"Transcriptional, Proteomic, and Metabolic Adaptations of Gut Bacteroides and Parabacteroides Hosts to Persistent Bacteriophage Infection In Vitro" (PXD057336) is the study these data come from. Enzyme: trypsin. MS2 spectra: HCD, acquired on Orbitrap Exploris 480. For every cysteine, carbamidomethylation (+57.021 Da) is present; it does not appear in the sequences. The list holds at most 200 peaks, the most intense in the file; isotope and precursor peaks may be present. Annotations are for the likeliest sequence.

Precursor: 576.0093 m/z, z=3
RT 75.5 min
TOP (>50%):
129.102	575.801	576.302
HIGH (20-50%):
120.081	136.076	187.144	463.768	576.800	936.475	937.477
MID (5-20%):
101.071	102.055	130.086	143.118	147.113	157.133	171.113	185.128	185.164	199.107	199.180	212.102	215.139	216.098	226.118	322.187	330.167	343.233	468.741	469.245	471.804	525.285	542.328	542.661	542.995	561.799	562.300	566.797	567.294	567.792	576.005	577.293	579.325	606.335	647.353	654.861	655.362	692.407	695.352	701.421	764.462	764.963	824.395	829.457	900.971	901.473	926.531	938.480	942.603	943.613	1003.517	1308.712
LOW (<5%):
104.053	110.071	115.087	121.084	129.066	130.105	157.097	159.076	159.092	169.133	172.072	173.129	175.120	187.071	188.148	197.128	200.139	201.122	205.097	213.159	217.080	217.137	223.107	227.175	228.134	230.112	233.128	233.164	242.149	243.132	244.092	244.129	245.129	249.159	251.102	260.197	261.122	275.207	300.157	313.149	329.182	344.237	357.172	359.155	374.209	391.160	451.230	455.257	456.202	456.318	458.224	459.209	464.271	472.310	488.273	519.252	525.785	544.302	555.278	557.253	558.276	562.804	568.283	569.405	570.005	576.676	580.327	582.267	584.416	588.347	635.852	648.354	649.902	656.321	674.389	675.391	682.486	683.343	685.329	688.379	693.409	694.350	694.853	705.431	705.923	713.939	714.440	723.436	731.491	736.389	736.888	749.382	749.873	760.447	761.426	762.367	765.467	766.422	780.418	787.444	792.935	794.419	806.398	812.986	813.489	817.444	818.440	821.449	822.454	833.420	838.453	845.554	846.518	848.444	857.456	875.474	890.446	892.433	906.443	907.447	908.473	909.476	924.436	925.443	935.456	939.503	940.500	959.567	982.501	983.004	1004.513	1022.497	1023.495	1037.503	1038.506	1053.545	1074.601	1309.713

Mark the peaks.
y1-H2O+ (129.102) | immonium Y (136.076) | y1+ (147.113) | y3+ (343.233) | a2+ (171.113) | y14+++ (542.328) | y8+ (942.603) | y13++ (764.462) | y14+++ isotope (542.661) | y1-NH3+ (130.086) | y13++ isotope (764.963) | prec+++ (576.005) | b2+ (199.107) | immonium E (102.055) | y8++ (471.804) | y8+ isotope (943.613) | immonium Q (101.071) | y14+++ 2nd isotope (542.995) | y4+ (456.318) | y6+ (682.486) | y8++ isotope (472.310) | y13++ 2nd isotope (765.467) | y12-NH3++ (705.431) | b5+ (557.253) | y12++ (713.939) | y5+ (569.405) | b6+ (656.321) | y12++ isotope (714.440) | y14++ (812.986) | y7+ (845.554) | y14++ isotope (813.489) | y1-H2O+ isotope (130.105) | internal TQEV (458.224) | internal PTQEV (555.278) | y3+ isotope (344.237) | internal TQE (359.155) | b3+ (300.157) | prec-H2O+++ (570.005) | b11++ (635.852) | internal PYL (374.209) | y11++ (649.902)

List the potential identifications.
TPTQEVKPYLLLPVK
Chance of being right: 99%